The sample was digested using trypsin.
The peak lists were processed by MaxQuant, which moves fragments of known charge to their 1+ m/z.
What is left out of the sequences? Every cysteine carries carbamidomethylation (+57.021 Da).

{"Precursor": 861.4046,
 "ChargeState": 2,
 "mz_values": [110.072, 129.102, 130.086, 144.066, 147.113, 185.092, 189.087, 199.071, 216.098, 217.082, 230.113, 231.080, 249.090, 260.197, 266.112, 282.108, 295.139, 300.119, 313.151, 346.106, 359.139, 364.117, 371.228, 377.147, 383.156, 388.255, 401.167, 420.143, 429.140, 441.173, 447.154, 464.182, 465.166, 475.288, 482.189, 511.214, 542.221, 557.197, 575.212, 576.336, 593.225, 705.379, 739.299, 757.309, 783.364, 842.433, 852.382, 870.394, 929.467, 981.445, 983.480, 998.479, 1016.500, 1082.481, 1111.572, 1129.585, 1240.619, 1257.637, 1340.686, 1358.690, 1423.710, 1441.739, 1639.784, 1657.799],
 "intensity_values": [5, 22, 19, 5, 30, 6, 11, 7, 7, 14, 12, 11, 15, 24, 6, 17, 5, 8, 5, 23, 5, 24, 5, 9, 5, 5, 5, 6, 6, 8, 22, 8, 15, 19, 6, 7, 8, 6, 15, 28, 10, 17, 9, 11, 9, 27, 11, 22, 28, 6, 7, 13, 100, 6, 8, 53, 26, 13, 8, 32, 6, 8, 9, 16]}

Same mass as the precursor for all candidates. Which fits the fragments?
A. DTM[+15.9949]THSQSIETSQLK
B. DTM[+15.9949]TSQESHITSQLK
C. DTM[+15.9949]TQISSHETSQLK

Answer: C
Matched b and y ions stand at 11 for A, 10 for B and 16 for C.

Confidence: 0.99
Fragment ions:
mz,ion
110.07,imm(H)
129.10,y1-H2O
130.09,y1-NH3
147.11,y1
189.09,a2
199.07,b2-H2O
216.10,int SQ
217.08,b2
230.11,int TQ
231.08,int TM[+15.9949]-H2O
249.09,int TM[+15.9949]
260.20,y2
300.12,b3-CH4SO
346.11,b3-H2O
359.14,int M[+15.9949]TQ-H2O
364.12,b3
371.23,y3-NH3
377.15,int M[+15.9949]TQ
388.26,y3
401.17,b4-CH4SO
441.17,int SSHE
447.15,b4-H2O
465.17,b4
475.29,y4
575.21,b5-H2O
576.34,y5
593.23,b5
705.38,y6
842.43,y7
929.47,y8
1016.50,y9
1082.48,b10-CH4SO
1111.57,y10-H2O
1129.59,y10
1240.62,y11-NH3
1257.64,y11
1340.69,y12-H2O
1358.69,y12